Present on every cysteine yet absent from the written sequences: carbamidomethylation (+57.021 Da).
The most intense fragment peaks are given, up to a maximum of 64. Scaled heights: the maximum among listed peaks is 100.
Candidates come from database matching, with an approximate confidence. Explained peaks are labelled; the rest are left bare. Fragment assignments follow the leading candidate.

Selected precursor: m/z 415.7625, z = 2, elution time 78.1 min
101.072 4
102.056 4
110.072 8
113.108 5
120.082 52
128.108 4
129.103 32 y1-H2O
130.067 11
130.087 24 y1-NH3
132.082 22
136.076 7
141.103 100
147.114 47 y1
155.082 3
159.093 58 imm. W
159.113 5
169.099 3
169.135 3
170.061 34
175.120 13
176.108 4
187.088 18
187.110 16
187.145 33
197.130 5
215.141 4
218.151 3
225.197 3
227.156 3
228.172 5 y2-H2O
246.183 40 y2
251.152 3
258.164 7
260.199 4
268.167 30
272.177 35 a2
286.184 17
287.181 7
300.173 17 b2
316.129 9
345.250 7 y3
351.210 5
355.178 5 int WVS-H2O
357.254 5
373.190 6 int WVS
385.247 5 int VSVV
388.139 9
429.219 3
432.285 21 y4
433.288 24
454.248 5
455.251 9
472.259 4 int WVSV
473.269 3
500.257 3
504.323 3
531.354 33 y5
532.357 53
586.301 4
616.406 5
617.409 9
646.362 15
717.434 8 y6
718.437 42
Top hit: LWVSVVK
Estimated confidence: 0.99
Mods: none
Theoretical neutral mass: 829.5062 Da
Error: +5.1 ppm
From protein: carnitine O-palmitoyltransferase (101737109, A0A8R2AIX3)
Residues: 148-154
Taxon: Bombyx mori
Measured neutral mass: 829.510 Da
Order not fixed by the main ion series: none

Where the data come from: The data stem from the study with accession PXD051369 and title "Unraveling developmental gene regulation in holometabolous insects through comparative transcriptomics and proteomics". The sample comes from Bombyx mori. Sample details: material: whole animal; time: egg, freshly laid (white); stage: egg. For digestion, trypsin was used. Instrument: Orbitrap Exploris 480, HCD.